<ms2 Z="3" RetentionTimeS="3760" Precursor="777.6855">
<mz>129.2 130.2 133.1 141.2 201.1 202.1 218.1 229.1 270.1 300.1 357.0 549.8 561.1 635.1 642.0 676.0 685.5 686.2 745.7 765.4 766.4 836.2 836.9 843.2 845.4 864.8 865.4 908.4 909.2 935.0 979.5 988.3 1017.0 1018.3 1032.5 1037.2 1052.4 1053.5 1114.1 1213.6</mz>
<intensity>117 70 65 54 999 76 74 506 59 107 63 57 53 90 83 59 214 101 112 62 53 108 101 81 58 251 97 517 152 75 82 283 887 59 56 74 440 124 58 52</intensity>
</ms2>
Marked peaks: 129.2 -> y1-H2O; 201.1 -> a2; 218.1 -> y2; 229.1 -> b2; 300.1 -> b3; 357.0 -> b4; 635.1 -> y11^2; 685.5 -> y12^2; 836.2 -> y14^2 or b15^2; 864.8 -> y15^2; 908.4 -> y16^2; 979.5 -> y8; 988.3 -> y17^2; 1052.4 -> y19^2
Rank 1: DIAGC(cam)SGDWTMGTYREEAIAK
Match probability: 0.99
Also possible: none
Calculated monoisotopic mass: 2330.0307 Da; Matched intensity: 58%; Cleavages seen: 9 of 20; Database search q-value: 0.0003; From protein: GMP synthase [glutamine-hydrolyzing] (guaA, A0A1S1P2W7); Taxon: Methylorubrum extorquens

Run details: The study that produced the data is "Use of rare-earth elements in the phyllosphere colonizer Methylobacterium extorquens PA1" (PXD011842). The analysed material came from Methylorubrum extorquens PA1. The proteins underwent trypsin digestion. Instrument and fragmentation method: Orbitrap Fusion, HCD. Fragment tolerance: 0.5 m/z.